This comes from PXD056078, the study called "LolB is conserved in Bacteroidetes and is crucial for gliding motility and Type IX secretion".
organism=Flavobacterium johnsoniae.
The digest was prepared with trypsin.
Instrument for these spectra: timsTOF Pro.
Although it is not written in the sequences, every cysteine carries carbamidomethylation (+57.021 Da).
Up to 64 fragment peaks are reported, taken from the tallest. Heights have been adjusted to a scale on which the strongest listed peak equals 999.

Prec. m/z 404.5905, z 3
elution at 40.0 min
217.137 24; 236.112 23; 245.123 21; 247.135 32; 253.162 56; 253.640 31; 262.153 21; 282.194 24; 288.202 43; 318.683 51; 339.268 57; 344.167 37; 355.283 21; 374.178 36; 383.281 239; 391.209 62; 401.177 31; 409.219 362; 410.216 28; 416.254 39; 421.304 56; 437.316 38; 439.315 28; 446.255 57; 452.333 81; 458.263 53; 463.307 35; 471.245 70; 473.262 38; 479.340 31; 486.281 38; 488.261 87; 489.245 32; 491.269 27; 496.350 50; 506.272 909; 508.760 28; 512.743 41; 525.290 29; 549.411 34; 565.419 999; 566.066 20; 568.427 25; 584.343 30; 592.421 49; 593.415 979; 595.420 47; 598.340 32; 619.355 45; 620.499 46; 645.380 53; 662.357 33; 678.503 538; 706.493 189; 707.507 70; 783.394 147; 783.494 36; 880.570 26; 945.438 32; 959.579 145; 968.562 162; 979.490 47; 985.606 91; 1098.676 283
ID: IIRPLLPFSR
Match confidence: secure
Formula: C58H98N16O12; Theoretical neutral mass: 1210.7550 Da; Precursor mass error: -4.4 ppm; Cleavages seen: 7 of 9; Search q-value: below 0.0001; Source protein: tRNA(Ile)-lysidine synthase (tilS, A0A1M5PZZ2); Position in protein: 184-193; Organism: Flavobacterium johnsoniae; Precursor neutral mass: 1210.750 Da; Order not shown by the fragments: P4-L5, S9-R10
Ion assignments:
217.137 24 ?; 236.112 23 ?; 245.123 21 y2-NH3; 247.135 32 ?; 253.162 56 ?; 253.640 31 y4 2+; 262.153 21 y2; 282.194 24 ?; 288.202 43 b5-H2O 2+; 318.683 51 ?; 339.268 57 ?; 344.167 37 ?; 355.283 21 a3; 374.178 36 ?; 383.281 239 b3; 391.209 62 y3-H2O; 401.177 31 ?; 409.219 362 y3; 410.216 28 ?; 416.254 39 ?; 421.304 56 ?; 437.316 38 ?; 439.315 28 ?; 446.255 57 ?; 452.333 81 ?; 458.263 53 ?; 463.307 35 b4-NH3; 471.245 70 ?; 473.262 38 ?; 479.340 31 ?; 486.281 38 ?; 488.261 87 y4-H2O; 489.245 32 y4-NH3; 491.269 27 ?; 496.350 50 ?; 506.272 909 y4; 508.760 28 ?; 512.743 41 ?; 525.290 29 ?; 549.411 34 ?; 565.419 999 a5; 566.066 20 ?; 568.427 25 ?; 584.343 30 ?; 592.421 49 ?; 593.415 979 b5; 595.420 47 ?; 598.340 32 ?; 619.355 45 y5; 620.499 46 ?; 645.380 53 ?; 662.357 33 ?; 678.503 538 a6; 706.493 189 b6; 707.507 70 ?; 783.394 147 ?; 783.494 36 ?; 880.570 26 ?; 945.438 32 ?; 959.579 145 ?; 968.562 162 y8-NH3; 979.490 47 ?; 985.606 91 y8; 1098.676 283 y9